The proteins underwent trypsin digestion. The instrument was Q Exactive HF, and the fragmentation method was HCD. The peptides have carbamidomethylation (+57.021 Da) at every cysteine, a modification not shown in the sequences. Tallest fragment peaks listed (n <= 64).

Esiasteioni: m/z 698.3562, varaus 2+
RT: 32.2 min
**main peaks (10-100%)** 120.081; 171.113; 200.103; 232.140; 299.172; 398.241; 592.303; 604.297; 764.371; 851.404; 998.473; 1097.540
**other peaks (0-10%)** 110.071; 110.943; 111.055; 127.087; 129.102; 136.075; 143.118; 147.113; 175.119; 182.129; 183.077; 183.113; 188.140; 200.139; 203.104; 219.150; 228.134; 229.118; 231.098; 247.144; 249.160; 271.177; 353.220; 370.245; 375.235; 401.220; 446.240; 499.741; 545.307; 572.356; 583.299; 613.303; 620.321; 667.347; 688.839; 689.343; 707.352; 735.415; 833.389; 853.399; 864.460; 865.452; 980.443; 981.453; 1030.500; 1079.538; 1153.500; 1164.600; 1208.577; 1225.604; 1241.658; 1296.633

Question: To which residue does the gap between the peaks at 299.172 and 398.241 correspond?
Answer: A residue mass of 99.068, that of valine (V), matches the observed gap of 99.069.

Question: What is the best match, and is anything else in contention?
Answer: VAQVFSGSNMSIR [99%]

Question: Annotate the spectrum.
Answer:
* 998.473 = y9
* 299.172 = b3
* 851.404 = y8
* 1097.540 = y10
* 764.371 = y7
* 200.103 = internal-AQ
* 171.113 = b2
* 604.297 = y11-H2O 2+
* 120.081 = Imm-F
* 398.241 = b4
* 200.139 = internal-QV-CO
* 175.119 = y1
* 143.118 = a2
* 707.352 = y6
* 228.134 = internal-QV
* 370.245 = a4
* 1225.604 = y11
* 981.453 = y9-NH3
* 271.177 = a3
* 375.235 = y3
* 247.144 = internal-VF
* 446.240 = internal-AQVF
* 620.321 = y5
* 499.741 = y9 2+
* 545.307 = b5
* 1208.577 = y11-NH3
* 613.303 = y11 2+
* 833.389 = y8-H2O
* 1296.633 = y12
* 1079.538 = y10-H2O
* 219.150 = internal-VF-CO